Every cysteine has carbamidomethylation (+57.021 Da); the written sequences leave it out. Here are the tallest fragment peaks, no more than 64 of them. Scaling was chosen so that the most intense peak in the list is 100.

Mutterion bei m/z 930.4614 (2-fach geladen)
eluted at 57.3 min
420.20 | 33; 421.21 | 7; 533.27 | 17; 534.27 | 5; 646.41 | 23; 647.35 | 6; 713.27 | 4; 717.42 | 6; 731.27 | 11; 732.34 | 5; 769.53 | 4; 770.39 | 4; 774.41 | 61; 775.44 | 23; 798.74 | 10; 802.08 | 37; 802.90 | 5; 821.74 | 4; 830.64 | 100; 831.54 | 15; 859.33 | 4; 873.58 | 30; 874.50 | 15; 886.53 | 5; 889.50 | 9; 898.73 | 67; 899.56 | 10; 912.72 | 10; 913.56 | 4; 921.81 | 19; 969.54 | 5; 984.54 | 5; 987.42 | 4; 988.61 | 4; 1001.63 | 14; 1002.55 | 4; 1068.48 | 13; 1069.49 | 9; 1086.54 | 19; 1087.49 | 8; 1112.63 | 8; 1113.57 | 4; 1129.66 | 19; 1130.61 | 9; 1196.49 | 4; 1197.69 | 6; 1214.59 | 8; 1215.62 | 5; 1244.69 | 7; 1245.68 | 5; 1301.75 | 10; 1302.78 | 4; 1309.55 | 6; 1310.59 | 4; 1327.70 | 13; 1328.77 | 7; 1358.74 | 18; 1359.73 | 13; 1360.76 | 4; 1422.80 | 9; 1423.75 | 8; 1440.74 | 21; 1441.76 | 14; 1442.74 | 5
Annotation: {"y4": 420.20, "y4 isotope": 421.21, "y5": 533.27, "y5 isotope": 534.27, "y6": 646.41, "y6 isotope": 647.35, "b8-H2O": 713.27, "y7": 717.42, "b8": 731.27, "b8 isotope": 732.34, "y8": 774.41, "y8 isotope": 775.44, "y16^2+": 802.08, "y17^2+": 830.64, "b9": 859.33, "y9": 873.58, "y9 isotope": 874.50, "p-H2O^2+": 921.81, "b10-H2O": 969.54, "y10-NH3": 984.54, "b10": 987.42, "y10": 1001.63, "y10 isotope": 1002.55, "b11-H2O": 1068.48, "b11": 1086.54, "b11 isotope": 1087.49, "y11-NH3": 1112.63, "y11-NH3 isotope": 1113.57, "y11": 1129.66, "y11 isotope": 1130.61, "b13-H2O": 1196.49, "b13-NH3": 1197.69, "b13": 1214.59, "b13 isotope": 1215.62, "y12": 1244.69, "y12 isotope": 1245.68, "y13": 1301.75, "y13 isotope": 1302.78, "b14": 1327.70, "b14 isotope": 1328.77, "y14": 1358.74, "y14 isotope": 1359.73, "b15-H2O": 1422.80, "b15": 1440.74, "b15 isotope": 1441.76}
Peptide: LSGPM[Oxidation]GGDQQVGALISEGK
Match confidence: 0.99
Precursor mass error: -0.7 ppm
Matched intensity: 78%
Backbone bonds with an ion: 13 of 18
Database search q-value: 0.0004
Protein match: Methylglyoxal synthase (mgsA, P0A732)
Residues: 64-82
Precursor neutral mass: 1858.908 Da
Cleavage: one end was not made by the enzyme

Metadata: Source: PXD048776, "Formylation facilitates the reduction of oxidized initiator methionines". Material from Escherichia coli was analysed. Conditions of this sample: method: C18 nanoLC, Orbitrap Fusion Lumos, positive mode, DDA CID. Digested with trypsin. For these spectra the fragmentation method was CID. The fragment scans are low resolution (about ±0.5 m/z).